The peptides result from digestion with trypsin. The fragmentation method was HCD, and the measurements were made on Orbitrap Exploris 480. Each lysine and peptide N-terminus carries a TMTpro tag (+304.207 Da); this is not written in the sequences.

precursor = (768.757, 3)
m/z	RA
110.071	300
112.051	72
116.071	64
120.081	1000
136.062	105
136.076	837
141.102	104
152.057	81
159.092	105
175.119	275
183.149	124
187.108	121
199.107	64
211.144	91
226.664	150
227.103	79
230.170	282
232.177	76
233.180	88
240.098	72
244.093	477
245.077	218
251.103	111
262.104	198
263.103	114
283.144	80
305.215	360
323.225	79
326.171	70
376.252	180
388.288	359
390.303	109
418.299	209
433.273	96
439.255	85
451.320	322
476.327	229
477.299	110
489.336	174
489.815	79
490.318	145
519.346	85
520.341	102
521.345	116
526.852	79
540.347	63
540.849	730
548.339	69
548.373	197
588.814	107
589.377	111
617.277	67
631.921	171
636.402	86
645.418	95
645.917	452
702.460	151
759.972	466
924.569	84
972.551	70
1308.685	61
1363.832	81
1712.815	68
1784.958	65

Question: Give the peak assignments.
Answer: 262.104: y(2) +QD, 418.299: b(1) +I, 519.346: b(2) +T, 476.327: b(3)++ +K, 540.849: b(4)++ +E, 589.377: b(5)++ +P, 645.917: b(6)++ +I, 702.460: b(7)++ +I, 759.972: b(8)++ +D, 972.551: b(11)++ +YFD, 244.093: y(2)-H2O, 245.077: y(2)-NH3, 390.303: a(1), 183.149: int. PI-CO, 199.107: int. EP-CO, 211.144: int. PI, 227.103: int. EP, 263.103: int. FD, 439.255: int. PIID, 120.081: immonium F, 136.076: immonium Y, 305.215: whole tag

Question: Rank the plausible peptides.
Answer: ITKEPIIDYFDVQD
P(correct): 99%

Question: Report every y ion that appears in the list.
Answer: y2.